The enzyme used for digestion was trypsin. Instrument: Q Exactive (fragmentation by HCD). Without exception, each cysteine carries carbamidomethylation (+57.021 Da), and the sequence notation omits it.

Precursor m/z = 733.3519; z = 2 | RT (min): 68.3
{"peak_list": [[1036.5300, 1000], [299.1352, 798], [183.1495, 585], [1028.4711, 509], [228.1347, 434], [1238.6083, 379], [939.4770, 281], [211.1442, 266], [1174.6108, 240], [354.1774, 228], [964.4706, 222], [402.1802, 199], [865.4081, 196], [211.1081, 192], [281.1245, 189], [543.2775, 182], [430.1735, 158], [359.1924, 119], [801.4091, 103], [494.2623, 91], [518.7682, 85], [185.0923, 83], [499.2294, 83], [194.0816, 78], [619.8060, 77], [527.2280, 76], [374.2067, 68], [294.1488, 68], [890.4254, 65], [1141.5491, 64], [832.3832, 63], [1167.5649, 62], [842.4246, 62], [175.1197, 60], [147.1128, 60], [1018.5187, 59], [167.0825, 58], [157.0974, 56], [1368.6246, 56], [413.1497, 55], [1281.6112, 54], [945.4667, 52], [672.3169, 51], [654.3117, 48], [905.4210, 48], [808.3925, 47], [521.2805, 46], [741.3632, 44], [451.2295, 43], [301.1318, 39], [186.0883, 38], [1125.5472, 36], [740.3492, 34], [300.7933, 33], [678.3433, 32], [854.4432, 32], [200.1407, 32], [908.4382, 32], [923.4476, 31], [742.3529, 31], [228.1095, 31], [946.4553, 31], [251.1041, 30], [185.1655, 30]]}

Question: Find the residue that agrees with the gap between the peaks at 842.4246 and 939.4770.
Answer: It works out to 97.0524, which fits proline (P) (residue mass 97.0528).

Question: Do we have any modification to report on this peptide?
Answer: None to report.

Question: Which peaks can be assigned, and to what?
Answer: 147.1128 = y1 +K; 359.1924 = y3 +PD; 543.2775 = y5 +PS; 672.3169 = y6 +E; 842.4246 = y8 +GI; 939.4770 = y9 +P; 1036.5300 = y10 +P; 518.7682 = y10^2; 1167.5649 = y11 +M; 1281.6112 = y12 +N; 185.0923 = b2 +PS; 299.1352 = b3 +N; 430.1735 = b4 +M; 527.2280 = b5 +P; 654.3117 = y6-H2O; 1018.5187 = y10-H2O; 167.0825 = b2-H2O; 281.1245 = b3-H2O; 413.1497 = b4-NH3; 905.4210 = b9-H2O; 157.0974 = a2; 402.1802 = a4; 499.2294 = a5; 494.2623 = int. PPGIE

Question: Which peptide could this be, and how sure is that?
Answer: PSNMPPGIEPSPDK
Match confidence: secure, 99%

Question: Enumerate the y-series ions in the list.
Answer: y1, y3, y5, y6, y8, y9, y10, y11 and y12.

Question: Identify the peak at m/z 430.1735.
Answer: m/z 430.1735 represents b4, namely the first 4 residues (PSNM), charge 1+.

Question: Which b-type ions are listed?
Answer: b2, b3, b4 and b5.

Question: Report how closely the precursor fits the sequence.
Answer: By calculation the m/z is 733.3532, which means an error of -1.8 ppm.